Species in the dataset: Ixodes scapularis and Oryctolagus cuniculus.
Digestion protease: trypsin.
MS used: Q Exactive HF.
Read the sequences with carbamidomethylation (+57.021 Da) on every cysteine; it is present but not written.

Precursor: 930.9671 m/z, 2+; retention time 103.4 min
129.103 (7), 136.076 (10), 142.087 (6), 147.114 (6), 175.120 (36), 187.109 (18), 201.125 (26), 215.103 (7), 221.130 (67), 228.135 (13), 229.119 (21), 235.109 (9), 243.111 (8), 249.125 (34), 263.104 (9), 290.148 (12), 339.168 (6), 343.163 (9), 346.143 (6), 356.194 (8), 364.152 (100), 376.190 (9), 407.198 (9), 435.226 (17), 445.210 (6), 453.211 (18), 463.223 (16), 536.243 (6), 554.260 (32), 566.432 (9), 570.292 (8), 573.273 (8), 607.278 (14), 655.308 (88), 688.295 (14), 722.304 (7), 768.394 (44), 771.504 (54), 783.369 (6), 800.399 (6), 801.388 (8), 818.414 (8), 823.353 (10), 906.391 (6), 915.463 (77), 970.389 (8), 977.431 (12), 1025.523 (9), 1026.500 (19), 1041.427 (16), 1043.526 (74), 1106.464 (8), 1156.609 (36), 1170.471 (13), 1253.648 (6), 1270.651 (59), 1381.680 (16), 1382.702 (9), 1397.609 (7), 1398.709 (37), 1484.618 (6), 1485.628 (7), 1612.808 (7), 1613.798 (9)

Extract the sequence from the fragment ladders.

The 2+ precursor at m/z 930.9671 corresponds to a neutral mass of 1859.920 Da.

y ions: C-terminus first, starting mass water plus a proton (19.018):
y1 175.120: +156.102 = R
y2 290.148: +115.028 = D
y3 453.211: +163.063 = Y
y4 554.260: +101.049 = T
y5 655.308: +101.048 = T
y6 768.394: +113.086 = L/I
y7 915.463: +147.069 = F
y8 1043.526: +128.063 = Q
y9 1156.609: +113.083 = L/I
y10 1270.651: +114.042 = N
y11 1398.709: +128.058 = Q
y13 1612.808: +214.099 = possibly D + V (order not shown)
Interval from the last y ion to the full peptide (MH+): 248.12 = possibly F + T (order not shown)

b series, N-terminal end first, starting from the mass of a proton (1.007):
b2 249.125: +248.118 = possibly F + T (order not shown)
b3 364.152: +115.027 = D
b4 463.223: +99.071 = V
b 818.414: +355.191 = a stretch of undetermined residues

Partial sequence: [248.118]DVQNLQFLTTYDR. L stands for leucine or isoleucine, which have the same mass.

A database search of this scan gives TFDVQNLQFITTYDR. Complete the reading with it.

248.118 = TF (calculated 248.116)
Calculated mass 1859.905 Da; observed 1859.920 Da.

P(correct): 99%
Interpreted peaks:
y1 175.120
y2 290.148
y3 453.211
y4 554.260
y5 655.308
y6 768.394
y7 915.463
y8 1043.526
y9 1156.609
y10 1270.651
y11 1398.709
y13 1612.808
b2 249.125
b3 364.152
b4 463.223
b7 818.414
y8-NH3 1026.500
y9-NH3²⁺ 570.292
y11-NH3 1381.680
b3-H2O 346.143
b4-H2O 445.210
b5-H2O 573.273
b6-NH3 688.295
b7-H2O 800.399
b7-NH3 801.388
a2 221.130
a4 435.226
internal-DV-CO 187.109
internal-DV 215.103
internal-VQ 228.135
internal-FD-CO 235.109
internal-QN 243.111
internal-FD 263.104
internal-DVQ 343.163
internal-QNL 356.194
imm. Y 136.076
y13 iso1 1613.798
Further peaks fit a co-eluting peptide: DLFSGGLEAM(ox)TDAEMEK, 2+, precursor 930.41. Ions: y1 147.114, b2 229.119, b3 376.190, y3 407.198, y4 536.243, y5 607.278, y6 722.304, y7 823.353, y8 970.389, y9 1041.427, y10 1170.471, y13 1397.609